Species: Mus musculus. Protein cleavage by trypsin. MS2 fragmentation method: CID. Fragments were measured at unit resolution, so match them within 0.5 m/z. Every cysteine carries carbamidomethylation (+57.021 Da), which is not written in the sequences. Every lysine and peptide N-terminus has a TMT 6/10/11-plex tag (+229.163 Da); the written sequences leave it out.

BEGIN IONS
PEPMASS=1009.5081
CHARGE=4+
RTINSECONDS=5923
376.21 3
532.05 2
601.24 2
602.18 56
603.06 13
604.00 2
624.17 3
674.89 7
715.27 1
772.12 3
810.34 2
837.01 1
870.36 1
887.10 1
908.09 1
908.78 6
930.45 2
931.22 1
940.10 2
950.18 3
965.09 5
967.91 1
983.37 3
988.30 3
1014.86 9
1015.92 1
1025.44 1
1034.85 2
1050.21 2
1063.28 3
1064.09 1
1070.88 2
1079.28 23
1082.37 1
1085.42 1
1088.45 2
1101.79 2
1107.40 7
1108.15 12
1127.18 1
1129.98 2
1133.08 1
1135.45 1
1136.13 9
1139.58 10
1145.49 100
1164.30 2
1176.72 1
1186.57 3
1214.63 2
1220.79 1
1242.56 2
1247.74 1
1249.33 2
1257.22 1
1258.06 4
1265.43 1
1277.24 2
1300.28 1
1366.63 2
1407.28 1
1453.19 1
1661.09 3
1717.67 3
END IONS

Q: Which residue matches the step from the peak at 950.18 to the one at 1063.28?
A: A residue mass of 113.08, that of leucine or isoleucine (L/I), matches the observed gap of 113.10.

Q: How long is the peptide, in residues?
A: Length: 32 residues.

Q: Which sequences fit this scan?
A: CGDGAFLLTTTPRPVIVEPMEQFDDEDGLPEK
Estimated confidence: very strong, 99%
Other contenders: n/a

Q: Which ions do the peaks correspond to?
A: 376.21 y1, 602.18 y3, 772.12 y5, 1139.58 y28³⁺, 950.18 b7, 1063.28 b8, 1366.63 b11, 965.09 b16²⁺, 1014.86 b17²⁺, 1079.28 b18²⁺, 1661.09 b28²⁺, 603.06 y3 M+1, 1064.09 b8 M+1